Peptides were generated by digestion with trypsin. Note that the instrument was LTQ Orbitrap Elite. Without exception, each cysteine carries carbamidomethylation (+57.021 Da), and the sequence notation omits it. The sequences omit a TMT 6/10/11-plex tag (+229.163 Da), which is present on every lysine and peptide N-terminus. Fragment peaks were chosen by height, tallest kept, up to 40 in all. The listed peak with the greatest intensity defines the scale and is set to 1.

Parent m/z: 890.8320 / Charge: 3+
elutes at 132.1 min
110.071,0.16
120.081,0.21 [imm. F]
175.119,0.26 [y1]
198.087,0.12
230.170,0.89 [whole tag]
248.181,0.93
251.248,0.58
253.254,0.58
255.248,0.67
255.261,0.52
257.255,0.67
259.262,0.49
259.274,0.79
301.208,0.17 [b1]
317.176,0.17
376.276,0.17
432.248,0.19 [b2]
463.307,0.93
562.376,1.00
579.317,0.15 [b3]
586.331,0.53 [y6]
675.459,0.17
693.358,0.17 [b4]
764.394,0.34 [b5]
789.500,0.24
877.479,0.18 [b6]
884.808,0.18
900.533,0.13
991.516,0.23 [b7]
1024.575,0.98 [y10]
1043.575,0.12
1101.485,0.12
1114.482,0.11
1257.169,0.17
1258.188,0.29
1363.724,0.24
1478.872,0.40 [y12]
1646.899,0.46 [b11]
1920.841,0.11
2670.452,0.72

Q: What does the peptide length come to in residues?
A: It has 21 residues.

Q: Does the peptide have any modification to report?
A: Nope.

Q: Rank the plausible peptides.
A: AMFNALNNSPKPVLEPVGASR
Confidence: 0.99

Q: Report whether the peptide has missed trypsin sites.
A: No site was missed.

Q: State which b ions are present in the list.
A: b1, b2, b3, b4, b5, b6, b7 and b11.

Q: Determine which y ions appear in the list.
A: y1, y6, y10 and y12.